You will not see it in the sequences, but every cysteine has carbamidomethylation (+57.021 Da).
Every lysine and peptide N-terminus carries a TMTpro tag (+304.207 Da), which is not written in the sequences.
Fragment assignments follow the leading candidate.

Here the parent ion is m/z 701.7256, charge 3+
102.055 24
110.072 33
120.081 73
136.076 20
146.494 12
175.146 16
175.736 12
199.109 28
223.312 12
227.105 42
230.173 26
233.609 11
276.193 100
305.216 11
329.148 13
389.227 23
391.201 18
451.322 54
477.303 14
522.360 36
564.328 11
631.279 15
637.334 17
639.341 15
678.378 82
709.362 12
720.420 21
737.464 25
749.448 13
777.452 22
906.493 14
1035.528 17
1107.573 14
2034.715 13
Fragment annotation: imm E (102.06); imm F (120.08); intact tag (305.22); y1 (451.32); b2 (477.30); y2 (522.36); b3 (564.33); b4 (678.38); y4-NH3 (720.42); a5 (749.45); b5 (777.45); b6 (906.49); b7 (1035.53)
Interpretation: TASNVEEAFINTAK
Estimated confidence: 0.99
Lower-ranked matches: none found
Chemical formula: C80[13C]14H153N19[15N]4O30 | Monoisotopic mass: 2102.1505 Da | Explained intensity: 45% | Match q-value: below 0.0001 | Protein match: Ras-related protein Rab-2A (Rab2a, P53994) | Location: 152-165 | Taxon: Mus musculus | Measured neutral mass: 2102.155 Da

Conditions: The specimen is from Mus musculus. Recorded for this sample: material: medial prefrontal cortex. The digest was prepared with trypsin. The mass spectrometer was Orbitrap Fusion Lumos.